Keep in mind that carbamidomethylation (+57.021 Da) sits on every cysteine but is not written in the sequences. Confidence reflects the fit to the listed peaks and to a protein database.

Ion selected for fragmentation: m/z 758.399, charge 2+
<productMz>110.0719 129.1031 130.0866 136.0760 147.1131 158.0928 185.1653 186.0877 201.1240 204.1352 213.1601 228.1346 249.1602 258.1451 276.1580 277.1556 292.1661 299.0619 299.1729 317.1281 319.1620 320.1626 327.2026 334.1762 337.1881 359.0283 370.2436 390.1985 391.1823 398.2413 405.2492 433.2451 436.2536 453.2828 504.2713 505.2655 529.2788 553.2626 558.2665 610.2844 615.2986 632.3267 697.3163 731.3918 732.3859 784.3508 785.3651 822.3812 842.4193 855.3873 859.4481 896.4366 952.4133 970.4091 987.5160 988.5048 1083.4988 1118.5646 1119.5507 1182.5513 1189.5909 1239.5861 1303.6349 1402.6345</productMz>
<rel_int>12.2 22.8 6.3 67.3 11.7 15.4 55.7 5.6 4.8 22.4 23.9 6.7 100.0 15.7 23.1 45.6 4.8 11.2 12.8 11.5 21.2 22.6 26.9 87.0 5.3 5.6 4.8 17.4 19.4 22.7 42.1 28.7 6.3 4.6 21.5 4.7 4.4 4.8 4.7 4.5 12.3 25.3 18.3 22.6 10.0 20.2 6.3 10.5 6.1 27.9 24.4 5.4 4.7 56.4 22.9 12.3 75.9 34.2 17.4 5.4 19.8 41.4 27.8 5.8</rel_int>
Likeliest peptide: VLNAMQQVQLDEK
Posterior probability: 99%
PTMs: none
Formula: C64H110N18O22S
Monoisotopic mass: 1514.7763 Da
Intensity explained: 35%
Measured neutral mass: 1514.783 Da
Matched peaks:
147.11  y1
276.16  y2
391.18  y3
504.27  y4
632.33  y5
731.39  y6
859.45  y7
987.52  y8
1118.56  y9
1189.59  y10
1303.63  y11
213.16  b2
327.20  b3
398.24  b4
529.28  b5
129.10  y1-H2O
130.09  y1-NH3
258.15  y2-H2O
615.30  y5-NH3
842.42  y7-NH3
185.17  a2
370.24  a4
299.17  internal-LNA
317.13  internal-NAM

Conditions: Conditions of this sample: organism: Helicobacter pylori. Proteins were subjected to digestion with trypsin.